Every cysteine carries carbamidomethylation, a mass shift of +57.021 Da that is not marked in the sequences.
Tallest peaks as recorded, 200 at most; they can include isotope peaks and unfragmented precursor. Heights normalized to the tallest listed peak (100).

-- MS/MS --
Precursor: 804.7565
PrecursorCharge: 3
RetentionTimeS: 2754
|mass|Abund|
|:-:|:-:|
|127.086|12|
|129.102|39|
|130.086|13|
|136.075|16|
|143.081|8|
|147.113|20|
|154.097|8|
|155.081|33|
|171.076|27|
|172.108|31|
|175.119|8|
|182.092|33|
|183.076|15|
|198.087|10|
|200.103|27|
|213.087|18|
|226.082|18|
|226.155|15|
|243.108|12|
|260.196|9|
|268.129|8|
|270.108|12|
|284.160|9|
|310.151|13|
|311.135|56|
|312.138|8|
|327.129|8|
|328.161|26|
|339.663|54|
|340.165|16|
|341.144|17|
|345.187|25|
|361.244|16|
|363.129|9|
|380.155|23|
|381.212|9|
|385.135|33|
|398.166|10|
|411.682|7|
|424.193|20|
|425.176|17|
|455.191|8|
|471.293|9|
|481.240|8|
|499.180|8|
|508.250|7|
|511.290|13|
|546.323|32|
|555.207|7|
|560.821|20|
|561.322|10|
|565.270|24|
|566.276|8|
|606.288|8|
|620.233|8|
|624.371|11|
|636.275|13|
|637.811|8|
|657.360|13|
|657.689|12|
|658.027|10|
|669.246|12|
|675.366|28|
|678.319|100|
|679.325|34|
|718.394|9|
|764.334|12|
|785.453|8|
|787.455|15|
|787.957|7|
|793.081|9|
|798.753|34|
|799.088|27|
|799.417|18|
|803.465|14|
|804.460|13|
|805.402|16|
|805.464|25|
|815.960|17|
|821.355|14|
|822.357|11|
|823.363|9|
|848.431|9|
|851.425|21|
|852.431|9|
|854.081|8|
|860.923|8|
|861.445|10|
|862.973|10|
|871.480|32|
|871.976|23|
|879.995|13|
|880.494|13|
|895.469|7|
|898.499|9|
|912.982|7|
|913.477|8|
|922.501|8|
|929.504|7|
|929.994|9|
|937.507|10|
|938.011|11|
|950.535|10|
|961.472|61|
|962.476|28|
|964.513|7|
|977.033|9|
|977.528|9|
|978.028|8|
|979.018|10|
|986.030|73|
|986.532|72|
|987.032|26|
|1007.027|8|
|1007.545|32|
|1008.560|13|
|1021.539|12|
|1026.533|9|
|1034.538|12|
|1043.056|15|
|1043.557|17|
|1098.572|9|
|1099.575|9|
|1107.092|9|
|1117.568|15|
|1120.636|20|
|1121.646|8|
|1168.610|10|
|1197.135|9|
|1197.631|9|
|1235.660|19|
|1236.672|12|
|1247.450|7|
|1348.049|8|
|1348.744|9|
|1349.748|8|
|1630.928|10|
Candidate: QAQNPDQGPKLDLGFKEGQTIK, 0.99
Mods: none; Calculated mass: 2411.2445 Da; Bond coverage: 17 of 21; From protein: Adaptin ear-binding coat-associated protein 2 (NECAP2, Q9NVZ3); Measured neutral mass: 2411.248 Da; Residues the ladder does not order: Q1-A2, P9-K10, F15-K16, G18-Q19
What each peak is:
147.113 y(1)
260.196 y(2)
361.244 y(3)
546.323 y(5)
675.366 y(6)
950.535 y(8)
1007.545 y(9)
1120.636 y(10)
560.821 y(10)++
1235.660 y(11)
1348.744 y(12)
787.455 y(14)++
1630.928 y(15)
815.960 y(15)++
879.995 y(16)++
937.507 y(17)++
986.030 y(18)++
1043.056 y(19)++
200.103 b(2)
328.161 b(3)
129.102 y(1)-H2O
130.086 y(1)-NH3
471.293 y(4)-H2O
657.360 y(6)-H2O
785.453 y(7)-H2O
871.480 y(16)-NH3++
977.033 y(18)-H2O++
1034.538 y(19)-NH3++
1098.572 y(20)-NH3++
182.092 b(2)-H2O
183.076 b(2)-NH3
310.151 b(3)-H2O
311.135 b(3)-NH3
424.193 b(4)-H2O
425.176 b(4)-NH3
636.275 b(6)-H2O
764.334 b(7)-H2O
821.355 b(8)-H2O
637.811 b(12)-H2O++
172.108 a(2)
798.753 parent-H2O+++
127.086 GP-CO internal
155.081 GP internal
213.087 PD internal
226.155 PK internal
243.108 QN internal
327.129 NPD internal
341.144 PDQ internal
398.166 PDQG internal
455.191 QNPD internal
624.371 PKLDLG internal
312.138 b(3)-NH3 iso1
561.322 y(10)++ iso1
787.957 y(14)++ iso1
799.088 parent-H2O+++ iso1
799.417 parent-H2O+++ iso2
822.357 b(8)-H2O iso1
823.363 b(8)-H2O iso2
871.976 y(16)-NH3++ iso1
880.494 y(16)++ iso1
938.011 y(17)++ iso1
977.528 y(18)-H2O++ iso1
978.028 y(18)-H2O++ iso2
986.532 y(18)++ iso1
987.032 y(18)++ iso2
1043.557 y(19)++ iso1
1121.646 y(10) iso1
1236.672 y(11) iso1
1349.748 y(12) iso1

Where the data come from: organism=Homo sapiens. Sample conditions: clinical group: histologically normal; time: fetal; material: ovary; extract: basic reversed-phase peptide fractionation; method: basic reversed-phase fractionation, LTQ Orbitrap Elite; fraction: 09. Proteolysis was carried out with trypsin. Method used for fragmentation: HCD.